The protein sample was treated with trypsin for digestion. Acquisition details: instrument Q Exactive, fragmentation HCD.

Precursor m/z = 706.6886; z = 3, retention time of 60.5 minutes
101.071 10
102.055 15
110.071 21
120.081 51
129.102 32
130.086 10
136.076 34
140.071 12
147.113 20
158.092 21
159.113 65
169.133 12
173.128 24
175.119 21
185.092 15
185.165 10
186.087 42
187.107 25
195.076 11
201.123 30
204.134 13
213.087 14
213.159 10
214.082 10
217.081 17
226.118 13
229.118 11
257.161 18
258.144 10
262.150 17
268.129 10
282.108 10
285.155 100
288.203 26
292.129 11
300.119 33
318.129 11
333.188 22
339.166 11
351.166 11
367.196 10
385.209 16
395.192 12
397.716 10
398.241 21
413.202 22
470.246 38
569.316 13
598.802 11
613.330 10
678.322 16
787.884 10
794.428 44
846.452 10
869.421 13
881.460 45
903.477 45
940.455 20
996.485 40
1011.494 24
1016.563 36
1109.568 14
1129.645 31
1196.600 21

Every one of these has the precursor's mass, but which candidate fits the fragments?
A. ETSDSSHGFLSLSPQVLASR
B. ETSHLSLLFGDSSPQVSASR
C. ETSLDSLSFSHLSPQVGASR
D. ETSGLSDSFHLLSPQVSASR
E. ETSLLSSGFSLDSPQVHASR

ETSLLSSGFSLDSPQVHASR, candidate E. Count the b and y ions that match: 4 for A, 5 for B, 4 for C, 4 for D and 14 for E.

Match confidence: almost certain
Assignments: 175.119 is y1 +R; 262.150 is y2 +S; 333.188 is y3 +A; 470.246 is y4 +H; 569.316 is y5 +V; 794.428 is y7 +PQ; 397.716 is y7++; 881.460 is y8 +S; 996.485 is y9 +D; 1109.568 is y10 +L; 1196.600 is y11 +S; 598.802 is y11++; 787.884 is y15++; 318.129 is b3 +ETS; 158.092 is y1-NH3; 213.087 is b2-H2O; 300.119 is b3-H2O; 413.202 is b4-H2O; 102.055 is a1; 292.129 is SGF internal; 101.071 is Imm-Q; 110.071 is Imm-H; 120.081 is Imm-F